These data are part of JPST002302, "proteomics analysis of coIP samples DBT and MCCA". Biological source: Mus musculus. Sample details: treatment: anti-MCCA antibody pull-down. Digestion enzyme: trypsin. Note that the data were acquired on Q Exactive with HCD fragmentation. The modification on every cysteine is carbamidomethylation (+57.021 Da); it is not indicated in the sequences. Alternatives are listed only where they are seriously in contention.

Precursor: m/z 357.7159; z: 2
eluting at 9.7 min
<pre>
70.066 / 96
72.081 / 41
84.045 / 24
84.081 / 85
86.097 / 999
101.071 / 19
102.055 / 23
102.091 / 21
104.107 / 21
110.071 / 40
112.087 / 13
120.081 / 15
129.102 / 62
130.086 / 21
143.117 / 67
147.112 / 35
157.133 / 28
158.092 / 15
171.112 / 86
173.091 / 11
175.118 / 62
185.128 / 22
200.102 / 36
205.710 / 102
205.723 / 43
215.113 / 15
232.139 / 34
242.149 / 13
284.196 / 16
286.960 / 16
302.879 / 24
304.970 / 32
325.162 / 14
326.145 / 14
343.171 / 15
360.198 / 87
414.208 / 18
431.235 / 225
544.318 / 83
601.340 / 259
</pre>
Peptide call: LGLAQGR
Match probability: 99%
Molecular formula: C30H55N11O9
Theoretical neutral mass: 713.4184 Da
Mass error: -1.6 ppm
Explained intensity: 75%
Bonds covered: 6 of 6
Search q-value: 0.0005
Measured neutral mass: 713.417 Da
Ions assigned: 86.097 = immonium L/I, 601.340 = y6, 431.235 = y4, 360.198 = y3, 171.112 = b2, 544.318 = y5, 143.117 = a2, 175.118 = y1, 200.102 = AQ internal, 232.139 = y2, 157.133 = LA-CO internal, 84.045 = immonium Q-NH3, 185.128 = LA internal, 101.071 = immonium Q, 414.208 = y4-NH3, 284.196 = b3, 158.092 = y1-NH3, 343.171 = y3-NH3, 215.113 = y2-NH3, 112.087 = immonium R-NH3, 242.149 = GLA internal